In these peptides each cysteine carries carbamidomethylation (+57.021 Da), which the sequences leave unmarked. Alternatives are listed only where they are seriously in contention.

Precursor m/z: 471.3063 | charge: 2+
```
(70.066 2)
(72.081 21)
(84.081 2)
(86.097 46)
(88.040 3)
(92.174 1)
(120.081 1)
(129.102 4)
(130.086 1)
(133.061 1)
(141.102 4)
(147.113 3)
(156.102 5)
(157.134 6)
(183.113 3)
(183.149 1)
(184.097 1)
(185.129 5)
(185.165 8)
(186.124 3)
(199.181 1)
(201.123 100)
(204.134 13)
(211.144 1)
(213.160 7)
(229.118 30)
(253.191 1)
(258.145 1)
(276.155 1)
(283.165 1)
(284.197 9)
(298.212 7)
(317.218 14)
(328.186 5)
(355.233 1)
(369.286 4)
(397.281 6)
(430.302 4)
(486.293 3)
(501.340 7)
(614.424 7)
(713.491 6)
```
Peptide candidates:
1) DIVLAIIGK | 99%
Theoretical neutral mass: 940.5957 Da
Error: +2.5 ppm
Bond coverage: 7 of 8
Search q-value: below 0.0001
From protein: 3-isopropylmalate dehydratase large subunit (leuC, B6ELJ8)
Protein positions: 184-192
Observed mass: 940.598 Da
Stretches of unproven order: D1-I2
Matched peaks: y1 at 147.113; y2 at 204.134; y3 at 317.218; y4 at 430.302; y5 at 501.340; y6 at 614.424; y7 at 713.491; b2 at 229.118; b3 at 328.186; y1-18 at 129.102; y1-17 at 130.086; y2-18 at 186.124; a1 at 88.040; a2 at 201.123; int. LA-28 at 157.134; int. LA at 185.129; int. IV-28 at 185.165; int. IV at 213.160; int. VLA at 284.197; int. LAI at 298.212; int. AIIG at 355.233; int. IVLA at 397.281; V immonium at 72.081; K-17 immonium at 84.081; L/I immonium at 86.097

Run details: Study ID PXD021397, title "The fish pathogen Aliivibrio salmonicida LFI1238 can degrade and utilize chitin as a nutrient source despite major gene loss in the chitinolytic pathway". The sample was prepared from Aliivibrio salmonicida LFI1238. Sample details: strain: LFI1238; medium: minimal medium with 1% beta-chitin as sole carbon source; time: mid-exponential phase. For digestion, trypsin was used. Peptides were fragmented with HCD and the spectra were recorded on Q Exactive.